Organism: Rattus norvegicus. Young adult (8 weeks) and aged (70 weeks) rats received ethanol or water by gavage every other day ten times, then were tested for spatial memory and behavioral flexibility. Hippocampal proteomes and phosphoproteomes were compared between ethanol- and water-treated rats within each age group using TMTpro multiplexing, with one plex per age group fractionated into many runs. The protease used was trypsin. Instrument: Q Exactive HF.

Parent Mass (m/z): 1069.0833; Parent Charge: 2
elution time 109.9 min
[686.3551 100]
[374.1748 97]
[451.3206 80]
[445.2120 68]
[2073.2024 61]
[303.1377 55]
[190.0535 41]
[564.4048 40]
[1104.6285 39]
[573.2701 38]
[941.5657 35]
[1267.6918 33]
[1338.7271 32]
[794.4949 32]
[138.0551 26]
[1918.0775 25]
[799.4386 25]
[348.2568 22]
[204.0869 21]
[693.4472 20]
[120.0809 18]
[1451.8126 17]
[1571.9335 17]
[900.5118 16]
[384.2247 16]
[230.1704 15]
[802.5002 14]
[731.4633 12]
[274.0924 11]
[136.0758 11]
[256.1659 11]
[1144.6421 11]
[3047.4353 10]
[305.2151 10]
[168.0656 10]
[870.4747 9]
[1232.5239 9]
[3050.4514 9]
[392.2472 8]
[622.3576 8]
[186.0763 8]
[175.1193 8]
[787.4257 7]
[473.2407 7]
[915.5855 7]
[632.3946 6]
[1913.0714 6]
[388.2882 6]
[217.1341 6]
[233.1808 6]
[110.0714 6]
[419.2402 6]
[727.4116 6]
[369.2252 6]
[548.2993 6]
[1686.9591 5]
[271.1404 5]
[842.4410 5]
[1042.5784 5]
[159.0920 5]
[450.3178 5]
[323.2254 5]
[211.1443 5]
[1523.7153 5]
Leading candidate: [Acetyl]-M[Oxidation]IAAQLLAYYFTELK[TMTpro], 99%
Mass error: +0.9 ppm | Intensity explained: 66% | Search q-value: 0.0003
Explained peaks:
[686.3551 100] <b6>
[374.1748 97] <b3>
[451.3206 80] <y1>
[445.2120 68] <b4>
[2073.2024 61] <n/a>
[303.1377 55] <b2>
[190.0535 41] <b1>
[564.4048 40] <y2>
[1104.6285 39] <y6>
[573.2701 38] <b5>
[941.5657 35] <y5>
[1267.6918 33] <y7>
[1338.7271 32] <y8>
[794.4949 32] <y4>
[138.0551 26] <n/a>
[1918.0775 25] <n/a>
[799.4386 25] <b7>
[348.2568 22] <n/a>
[204.0869 21] <n/a>
[693.4472 20] <y3>
[120.0809 18] <Imm-F>
[1451.8126 17] <y9>
[1571.9335 17] <n/a>
[900.5118 16] <n/a>
[384.2247 16] <int IAAQ>
[230.1704 15] <n/a>
[802.5002 14] <n/a>
[731.4633 12] <n/a>
[274.0924 11] <n/a>
[136.0758 11] <Imm-Y>
[256.1659 11] <int IAA>
[1144.6421 11] <n/a>
[3047.4353 10] <n/a>
[305.2151 10] <tag ion>
[168.0656 10] <n/a>
[870.4747 9] <b8>
[1232.5239 9] <n/a>
[3050.4514 9] <n/a>
[392.2472 8] <n/a>
[622.3576 8] <b6-CH4SO>
[186.0763 8] <n/a>
[175.1193 8] <n/a>
[787.4257 7] <n/a>
[473.2407 7] <n/a>
[915.5855 7] <n/a>
[632.3946 6] <n/a>
[1913.0714 6] <n/a>
[388.2882 6] <n/a>
[217.1341 6] <n/a>
[233.1808 6] <n/a>
[110.0714 6] <n/a>
[419.2402 6] <n/a>
[727.4116 6] <n/a>
[369.2252 6] <n/a>
[548.2993 6] <n/a>
[1686.9591 5] <n/a>
[271.1404 5] <int AAQ>
[842.4410 5] <n/a>
[1042.5784 5] <n/a>
[159.0920 5] <n/a>
[450.3178 5] <n/a>
[323.2254 5] <n/a>
[211.1443 5] <n/a>
[1523.7153 5] <n/a>